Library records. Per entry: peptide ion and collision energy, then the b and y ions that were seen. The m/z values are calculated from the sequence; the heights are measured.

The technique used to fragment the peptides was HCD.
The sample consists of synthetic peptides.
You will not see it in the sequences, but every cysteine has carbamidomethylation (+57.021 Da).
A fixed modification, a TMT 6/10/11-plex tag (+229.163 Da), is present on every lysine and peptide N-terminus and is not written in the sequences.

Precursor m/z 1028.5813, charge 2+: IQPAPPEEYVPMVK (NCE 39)
343.254/5000 "b1"
376.276/2900 "y1"
471.313/7099 "b2"
475.344/1200 "y2"
568.366/900 "b3"
606.385/400 "y3"
639.403/4399 "b4"
703.437/9999 "y4"
709.384/1200 "y10++"
736.456/200 "b5"
802.506/900 "y5"
962.551/200 "b7"
965.569/600 "y6"
1091.593/600 "b8"
1094.612/300 "y7"
1223.654/100 "y8"
1254.657/500 "b9"
1320.707/300 "y9"
1353.725/500 "b10"
1417.760/1400 "y10"
1488.797/100 "y11"
1585.850/300 "y12"

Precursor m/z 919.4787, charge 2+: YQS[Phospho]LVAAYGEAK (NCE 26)
376.276/7201 "y1"
393.234/7900 "b1"
447.313/7900 "y2"
521.292/6801 "b2"
576.355/1600 "y3"
633.377/6699 "y4"
796.440/5600 "y5"
867.477/6601 "y6"
900.443/4499 "b5"
938.514/9999 "y7"
971.480/1999 "b6"
1037.583/4099 "y8"
1042.517/1300 "b7"
1150.667/3401 "y9"
1205.581/700 "b8"
1317.665/400 "y10"
1391.645/500 "b10"
1462.682/300 "b11"

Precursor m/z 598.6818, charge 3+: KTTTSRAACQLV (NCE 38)
118.086/2265 "y1"
231.170/3020 "y2"
294.218/1699 "b1++"
344.742/943 "b2++"
395.265/1132 "b3++"
445.789/1510 "b4++"
489.305/755 "b5++"
567.356/943 "b6++"
587.428/378 "b1"
602.874/378 "b7++"
638.393/1321 "b8++"
718.408/4907 "b9++"
782.438/9999 "b10++"
838.980/1132 "b11++"
904.467/566 "y8"
1005.515/943 "y9"
1106.562/566 "y10"
1207.610/1132 "y11"

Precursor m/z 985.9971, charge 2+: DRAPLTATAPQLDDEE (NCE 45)
148.060/1506 "y1"
277.103/411 "y2"
345.197/5205 "b1"
392.130/274 "y3"
501.298/8217 "b2"
528.306/9999 "b8++"
563.825/3835 "b9++"
572.335/2054 "b3"
612.351/685 "b10++"
669.388/411 "b4"
676.380/548 "b11++"
782.472/1096 "b5"
845.352/274 "y7"
883.520/1506 "b6"
954.557/1506 "b7"
1055.605/2739 "b8"
1126.642/1369 "b9"
1351.753/137 "b11"

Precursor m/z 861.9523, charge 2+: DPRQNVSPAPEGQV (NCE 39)
118.086/200 "y1"
246.145/300 "y2"
303.166/300 "y3"
345.197/9999 "b1"
513.780/1200 "b7++"
529.262/1999 "y5"
562.307/700 "b8++"
597.825/1200 "b9++"
600.299/200 "y6"
646.351/200 "b10++"
697.352/500 "y7"
710.873/600 "b11++"
739.383/400 "b12++"
784.384/100 "y8"
803.413/200 "b13++"
840.453/200 "b5"
939.521/100 "b6"
1026.553/200 "b7"
1194.643/400 "b9"
1378.707/1999 "y13"

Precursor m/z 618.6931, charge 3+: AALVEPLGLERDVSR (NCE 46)
175.119/4099 "y1"
262.151/700 "y2"
301.207/3100 "b1"
316.677/600 "y5++"
361.219/3701 "y3"
372.244/6699 "b2"
466.251/300 "y8++"
476.246/1300 "y4"
485.328/9999 "b3"
522.793/100 "y9++"
571.320/1800 "y10++"
584.397/4399 "b4"
632.347/200 "y5"
635.841/200 "y11++"
713.440/3300 "b5"
741.917/100 "y13++"
747.430/200 "b12++"
777.436/100 "y14++"
931.496/100 "y8"
1141.632/200 "y10"

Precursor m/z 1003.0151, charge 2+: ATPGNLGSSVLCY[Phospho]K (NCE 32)
301.207/3899 "b1"
376.276/4399 "y1"
402.255/9999 "b2"
556.329/400 "b4"
619.305/1899 "y2"
670.372/1999 "b5"
779.336/1999 "y3"
783.456/1500 "b6"
802.391/2400 "y12++"
840.478/800 "b7"
852.915/1200 "y13++"
892.420/2500 "y4"
927.510/900 "b8"
991.489/800 "y5"
1014.542/1400 "b9"
1078.521/1300 "y6"
1113.610/1200 "b10"
1165.553/1000 "y7"
1222.574/2199 "y8"
1226.694/1200 "b11"
1335.658/1100 "y9"
1603.775/3501 "y12"

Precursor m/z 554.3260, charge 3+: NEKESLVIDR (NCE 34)
175.119/9999 "y1"
290.146/200 "y2"
344.213/500 "b1"
403.230/300 "y3"
415.760/500 "b3++"
473.256/600 "b2"
480.282/1700 "b4++"
502.298/300 "y4"
523.798/1999 "b5++"
580.340/4299 "b6++"
594.861/1100 "y8++"
615.382/300 "y5"
629.874/4399 "b7++"
659.382/600 "y9++"
686.416/1200 "b8++"
702.414/700 "y6"
743.930/8197 "b9++"
831.457/200 "y7"